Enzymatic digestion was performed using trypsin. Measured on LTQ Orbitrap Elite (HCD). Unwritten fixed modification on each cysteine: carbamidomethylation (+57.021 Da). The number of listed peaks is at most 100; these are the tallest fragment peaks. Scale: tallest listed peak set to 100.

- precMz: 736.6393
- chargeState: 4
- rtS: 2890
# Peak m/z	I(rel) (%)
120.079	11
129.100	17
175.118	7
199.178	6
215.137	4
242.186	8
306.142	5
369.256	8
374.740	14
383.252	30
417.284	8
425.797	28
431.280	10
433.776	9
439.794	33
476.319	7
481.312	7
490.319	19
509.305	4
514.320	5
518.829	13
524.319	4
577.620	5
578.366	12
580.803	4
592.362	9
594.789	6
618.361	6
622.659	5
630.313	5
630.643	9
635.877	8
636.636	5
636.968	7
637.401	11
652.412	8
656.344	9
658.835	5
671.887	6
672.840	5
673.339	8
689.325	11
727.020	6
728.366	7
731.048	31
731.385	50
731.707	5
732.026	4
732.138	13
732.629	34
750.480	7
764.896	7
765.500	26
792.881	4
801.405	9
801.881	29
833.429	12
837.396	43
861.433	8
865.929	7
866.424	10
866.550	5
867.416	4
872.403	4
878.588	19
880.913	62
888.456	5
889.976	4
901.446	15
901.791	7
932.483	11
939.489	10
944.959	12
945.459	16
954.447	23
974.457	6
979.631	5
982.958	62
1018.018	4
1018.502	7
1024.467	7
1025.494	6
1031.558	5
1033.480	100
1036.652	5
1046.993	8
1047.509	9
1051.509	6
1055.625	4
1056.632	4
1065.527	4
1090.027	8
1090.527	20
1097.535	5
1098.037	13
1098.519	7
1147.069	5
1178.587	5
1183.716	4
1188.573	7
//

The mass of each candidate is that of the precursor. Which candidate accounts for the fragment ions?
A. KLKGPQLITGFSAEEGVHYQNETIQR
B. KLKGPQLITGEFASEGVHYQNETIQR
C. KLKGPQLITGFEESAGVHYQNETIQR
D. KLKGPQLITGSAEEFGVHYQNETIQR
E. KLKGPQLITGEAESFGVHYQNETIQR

Candidate A. For the b and y ions, the match counts are 30 for A, 24 for B, 27 for C, 24 for D and 24 for E.

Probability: 99%
Fragment assignments: 120.079 = Imm-F; 175.118 = y1; 215.137 = int. IT; 242.186 = b2; 306.142 = int. TGF; 374.740 = b7-NH3^2; 383.252 = b7^2; 431.280 = b8-NH3^2; 439.794 = b8^2; 481.312 = b9-H2O^2; 490.319 = b9^2; 518.829 = b10^2; 592.362 = b11^2; 594.789 = y9^2; 635.877 = b12^2; 636.636 = y16^3; 636.968 = y16^3+i; 652.412 = b6; 672.840 = y11^2; 673.339 = y11^2+i; 689.325 = y18^3; 727.020 = y19^3; 732.138 = parent-H2O^4; 765.500 = b7; 792.881 = y13-H2O^2; 801.881 = y13^2; 837.396 = y14^2; 872.403 = y15-NH3^2; 878.588 = b8; 880.913 = y15^2; 888.456 = y7; 901.446 = y24^3; 954.447 = y16^2; 974.457 = y17-NH3^2; 979.631 = b9; 982.958 = y17^2; 1024.467 = y18-H2O^2; 1033.480 = y18^2; 1036.652 = b10; 1051.509 = y8; 1090.027 = y19^2; 1090.527 = y19^2+i; 1183.716 = b11; 1188.573 = y9